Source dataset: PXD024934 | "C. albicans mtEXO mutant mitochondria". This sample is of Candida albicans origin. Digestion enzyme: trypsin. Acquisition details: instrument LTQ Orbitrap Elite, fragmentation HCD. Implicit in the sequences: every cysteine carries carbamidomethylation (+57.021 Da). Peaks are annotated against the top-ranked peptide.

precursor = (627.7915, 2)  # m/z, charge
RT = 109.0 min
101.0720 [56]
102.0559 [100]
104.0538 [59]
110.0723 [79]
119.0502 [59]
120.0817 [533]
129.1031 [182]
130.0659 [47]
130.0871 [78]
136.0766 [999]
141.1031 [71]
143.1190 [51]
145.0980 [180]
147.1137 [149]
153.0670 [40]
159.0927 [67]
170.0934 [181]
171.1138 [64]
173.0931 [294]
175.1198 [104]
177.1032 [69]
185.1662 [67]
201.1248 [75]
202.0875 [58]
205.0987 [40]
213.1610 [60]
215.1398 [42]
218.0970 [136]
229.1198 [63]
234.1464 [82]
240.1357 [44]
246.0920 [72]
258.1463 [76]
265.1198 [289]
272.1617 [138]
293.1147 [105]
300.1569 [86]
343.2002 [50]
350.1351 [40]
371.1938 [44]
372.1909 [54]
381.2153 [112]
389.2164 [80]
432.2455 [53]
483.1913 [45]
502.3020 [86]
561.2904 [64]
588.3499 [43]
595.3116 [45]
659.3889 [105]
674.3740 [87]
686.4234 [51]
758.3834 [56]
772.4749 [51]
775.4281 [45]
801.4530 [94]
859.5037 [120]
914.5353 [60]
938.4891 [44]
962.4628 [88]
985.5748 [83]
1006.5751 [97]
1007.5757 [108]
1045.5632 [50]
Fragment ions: 147.11 y1, 234.15 y2, 381.22 y3, 595.31 y5, 758.38 y6, 962.46 y8, 293.11 b2, 350.14 b3, 129.10 y1-H2O, 130.09 y1-NH3, 265.12 a2, 483.19 internal-GFYD, 102.06 E immonium, 120.08 F immonium, 136.08 Y immonium
Putative peptide: YEGFYDVFSK
Reliability: high, 99%
Next best: none
PTMs: none | Elemental formula: C61H79N11O18 | Calculated mass: 1253.5605 Da | Intensity explained: 43% | From protein: Mitochondrial thiamine pyrophosphate carrier 1 (CAALFM_C209510CA, Q59YC3) | Position in protein: 524-533 | Organism: Candida albicans | Stretches of unproven order: Y1-E2, D6-V7
Further peaks fit a co-eluting peptide: NMFSLATQAIR [z=2] - 175.12 y1, 246.09 b2, 588.35 y5, 659.39 y6, 772.47 y7, 859.50 y8, 1006.58 y9